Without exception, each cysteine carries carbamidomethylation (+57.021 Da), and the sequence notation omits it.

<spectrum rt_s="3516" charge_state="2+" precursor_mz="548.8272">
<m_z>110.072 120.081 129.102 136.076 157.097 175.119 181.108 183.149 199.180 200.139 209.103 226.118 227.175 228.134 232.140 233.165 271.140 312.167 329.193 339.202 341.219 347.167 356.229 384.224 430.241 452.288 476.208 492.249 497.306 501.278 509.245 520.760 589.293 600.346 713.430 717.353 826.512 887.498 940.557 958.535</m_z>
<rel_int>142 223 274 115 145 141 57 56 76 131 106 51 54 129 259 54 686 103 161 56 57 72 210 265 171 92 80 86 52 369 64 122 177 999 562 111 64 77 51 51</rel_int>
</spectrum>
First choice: GVNLIVATPGR - confident, 99%
PTMs: none
Formula: C48H85N15O14
Theoretical neutral mass: 1095.6400 Da
Mass error: -0.2 ppm
Matched intensity: 73%
Bond coverage: 9 of 10
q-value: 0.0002
Protein match: ATP-dependent RNA helicase (A0A0F7SG13)
Position in protein: 231-241
Precursor neutral mass: 1095.640 Da
Stretches of unproven order: G1-V2
Fragment matches:
mz,ion
129.102,a2
157.097,b2
175.119,y1
199.180,internal LI-CO
200.139,internal NL-CO
227.175,internal LI
228.134,internal NL
232.140,y2
271.140,b3
312.167,y3-NH3
329.193,y3
341.219,internal NLI
356.229,a4
384.224,b4
430.241,y4
497.306,b5
501.278,y5
600.346,y6
713.430,y7
826.512,y8
940.557,y9

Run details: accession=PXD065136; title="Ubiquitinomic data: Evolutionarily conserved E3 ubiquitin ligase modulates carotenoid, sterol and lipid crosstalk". Source organism: Phaffia rhodozyma. Recorded for this sample: strain: CBS 6938; material: cells; time: 12 h culture; extract: K-ε-GG ubiquitin remnant peptide enrichment. The protein sample was treated with trypsin for digestion. MS2 spectra: HCD, acquired on Q Exactive HF-X.